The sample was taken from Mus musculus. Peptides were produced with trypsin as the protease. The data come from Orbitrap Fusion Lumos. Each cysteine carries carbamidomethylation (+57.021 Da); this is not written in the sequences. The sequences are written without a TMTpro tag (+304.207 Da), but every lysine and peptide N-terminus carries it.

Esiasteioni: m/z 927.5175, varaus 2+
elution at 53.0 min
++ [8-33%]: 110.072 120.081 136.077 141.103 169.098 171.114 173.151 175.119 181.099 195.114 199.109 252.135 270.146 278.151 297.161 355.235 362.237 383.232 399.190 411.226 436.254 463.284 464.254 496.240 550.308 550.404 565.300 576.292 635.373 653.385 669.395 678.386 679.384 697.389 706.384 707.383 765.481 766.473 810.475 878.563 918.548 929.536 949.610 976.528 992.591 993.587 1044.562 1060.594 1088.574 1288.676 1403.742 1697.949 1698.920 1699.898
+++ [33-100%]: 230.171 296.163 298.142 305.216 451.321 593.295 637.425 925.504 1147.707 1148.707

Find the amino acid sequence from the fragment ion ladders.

The precursor at m/z 927.5175 with charge 2+ has a neutral mass of 1853.020 Da.

We read the y series from the C-terminus, starting from water plus a proton (19.018):
y1 451.321: +432.303 = K(+304.21)
y3 653.385: +202.064 = maybe A + M, or D + S; order not shown
y4 766.473: +113.088 = L/I
y5 929.536: +163.063 = Y
y6 1044.562: +115.026 = D
Whole peptide (MH+) minus the last y ion: 809.47 = a gap that this step does not resolve

b-ion ladder, read starting at the N-terminus, from a single proton (1.007):
b1 362.237: +361.230 = G with the terminal +304.21
b2 463.284: +101.047 = T
b3 550.308: +87.024 = S
b4 697.389: +147.081 = F
b5 810.475: +113.086 = L/I
b6 925.504: +115.029 = D
b7 1088.574: +163.070 = Y
b9 1288.676: +200.102 = maybe L/I + S, or T + V; order not shown
From the end of the b ladder to the whole peptide (MH+, less water): 547.34 = maybe D + K(+304.21); order not shown

Given the precursor mass, the b ion at 1288.676 and the y ion at 653.385 break bonds that are 87.03 apart: S
Given the precursor mass, the b ion at 1288.676 and the y ion at 451.321 break bonds that are 115.04 apart: D

Peptide: GTSFLDYLSDK | calculated mass: 1853.007 Da. These steps cannot tell L from I.

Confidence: high
Ion assignments:
mz,ion
120.081,F immonium
136.077,Y immonium
305.216,whole tag
362.237,b1
451.321,y1
463.284,b2
550.308,b3
635.373,y3-H2O
653.385,y3
669.395,a4
679.384,b4-H2O
697.389,b4
766.473,y4
810.475,b5
925.504,b6
929.536,y5
1044.562,y6
1088.574,b7
1288.676,b9